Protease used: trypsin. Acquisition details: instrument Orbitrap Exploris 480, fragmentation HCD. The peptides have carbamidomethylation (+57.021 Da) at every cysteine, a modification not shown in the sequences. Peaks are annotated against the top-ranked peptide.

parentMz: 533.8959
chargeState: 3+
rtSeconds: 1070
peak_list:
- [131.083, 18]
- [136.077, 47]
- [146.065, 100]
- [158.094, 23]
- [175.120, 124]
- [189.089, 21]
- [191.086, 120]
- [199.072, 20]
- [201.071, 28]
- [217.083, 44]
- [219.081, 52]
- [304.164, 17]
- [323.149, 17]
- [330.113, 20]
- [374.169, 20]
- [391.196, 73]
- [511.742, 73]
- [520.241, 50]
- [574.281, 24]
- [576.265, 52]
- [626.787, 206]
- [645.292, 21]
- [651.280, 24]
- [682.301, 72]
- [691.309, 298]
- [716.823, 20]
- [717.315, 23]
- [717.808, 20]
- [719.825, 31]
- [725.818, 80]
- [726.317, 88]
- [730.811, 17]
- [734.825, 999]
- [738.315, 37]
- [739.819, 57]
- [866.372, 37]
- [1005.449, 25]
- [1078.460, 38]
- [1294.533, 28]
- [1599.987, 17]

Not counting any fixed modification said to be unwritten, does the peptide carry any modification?
None to report.

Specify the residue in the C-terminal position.
Arginine, R.

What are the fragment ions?
175.12 = y1 +R, 304.16 = y2 +E, 391.20 = y3 +S, 520.24 = y4 +E, 651.28 = y5 +M, 738.32 = y6 +S, 866.37 = y7 +Q, 511.74 = y8 2+ +R, 576.27 = y9 2+ +E, 626.79 = y10 2+ +T, 691.31 = y11 2+ +E, 734.83 = y12 2+ +S, 219.08 = b2 +MS, 158.09 = y1-NH3, 374.17 = y3-NH3, 1005.45 = y8-NH3, 682.30 = y11-H2O 2+, 725.82 = y12-H2O 2+, 726.32 = y12-NH3 2+, 201.07 = b2-H2O, 330.11 = b3-H2O, 191.09 = a2, 189.09 = internal SE-CO, 199.07 = internal SE-H2O, 217.08 = internal SE

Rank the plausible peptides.
MSETERQSMESER (99%)

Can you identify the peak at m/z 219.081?
Peak at m/z 219.081, assigned b2: the first 2 residues (MS), charge 1+.

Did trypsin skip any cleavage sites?
1 skipped, after R6.